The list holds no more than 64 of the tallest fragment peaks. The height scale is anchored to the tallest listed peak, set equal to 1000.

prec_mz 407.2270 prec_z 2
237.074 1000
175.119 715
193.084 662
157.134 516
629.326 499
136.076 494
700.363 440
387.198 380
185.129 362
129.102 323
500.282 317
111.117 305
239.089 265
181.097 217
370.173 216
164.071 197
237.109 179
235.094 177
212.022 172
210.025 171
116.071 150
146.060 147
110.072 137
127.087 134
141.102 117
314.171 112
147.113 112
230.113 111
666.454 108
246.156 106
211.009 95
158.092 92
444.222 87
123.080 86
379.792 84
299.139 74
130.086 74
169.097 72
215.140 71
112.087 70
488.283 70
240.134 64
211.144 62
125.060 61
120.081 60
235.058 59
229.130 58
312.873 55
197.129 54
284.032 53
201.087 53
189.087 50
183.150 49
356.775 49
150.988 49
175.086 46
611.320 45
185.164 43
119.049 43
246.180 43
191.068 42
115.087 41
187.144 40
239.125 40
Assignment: LAELPDR
Probability: 0.98
Chemical formula: C35H60N10O12
Monoisotopic mass: 812.4392 Da
Matched intensity: 35%
Cleavages seen: 5 of 6
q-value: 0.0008
Protein match: UvrABC system protein A (uvrA, Q31PZ0)
Fragment assignments: {"112.087": "Imm-R-17", "157.134": "a2", "158.092": "y1-17", "175.119": "y1", "185.129": "b2", "314.171": "b3", "370.173": "y3-17", "387.198": "y3", "500.282": "y4", "611.320": "y5-18", "629.326": "y5", "700.363": "y6"}

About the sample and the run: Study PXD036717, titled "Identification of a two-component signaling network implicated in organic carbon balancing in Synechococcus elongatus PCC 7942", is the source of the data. Origin (species): Synechococcus elongatus PCC 7942 = FACHB-805. The sample: strain: PCC 7942; material: cells; genotype: sucrose export strain (CscB-SPS); extract: streptavidin-enriched biotinylated proteins; comparison: ManS-APEX2 bait versus parent strain without fusion. Proteins were proteolysed with trypsin. The mass spectrometer used for acquisition was Q Exactive. Note that fragments of known charge are reported as if singly charged.